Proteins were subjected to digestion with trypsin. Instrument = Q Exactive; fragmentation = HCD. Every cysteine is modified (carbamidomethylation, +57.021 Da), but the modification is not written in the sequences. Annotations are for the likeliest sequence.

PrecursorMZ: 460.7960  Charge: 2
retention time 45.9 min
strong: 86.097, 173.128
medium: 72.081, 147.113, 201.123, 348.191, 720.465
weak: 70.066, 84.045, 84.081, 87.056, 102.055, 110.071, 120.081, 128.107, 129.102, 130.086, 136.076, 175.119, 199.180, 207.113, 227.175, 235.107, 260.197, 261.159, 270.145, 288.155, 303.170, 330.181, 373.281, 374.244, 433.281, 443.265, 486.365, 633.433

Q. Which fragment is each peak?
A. 173.128 a2, 86.097 imm L/I, 348.191 int. LSF, 201.123 b2, 720.465 y6, 147.113 y1, 235.107 int. SF, 120.081 imm F, 260.197 y2, 129.102 y1-H2O, 373.281 y3, 130.086 y1-NH3, 84.081 imm K-NH3, 207.113 int. SF-CO, 486.365 y4, 227.175 int. IL, 199.180 int. IL-CO, 633.433 y5, 261.159 int. FI, 374.244 int. FIL, 330.181 int. LSF-H2O, 270.145 b3-H2O, 288.155 b3

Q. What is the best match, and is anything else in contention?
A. SLSFILIK
Posterior probability: 99%
Not ruled out: none

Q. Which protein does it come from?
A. TGS domain-containing protein (Cthe_0332, A3DC91, Acetivibrio thermocellus), residues 81 to 88.

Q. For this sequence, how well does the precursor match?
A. A theoretical m/z of 460.7944 puts the error at +3.5 ppm.

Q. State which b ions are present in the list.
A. b2 and b3.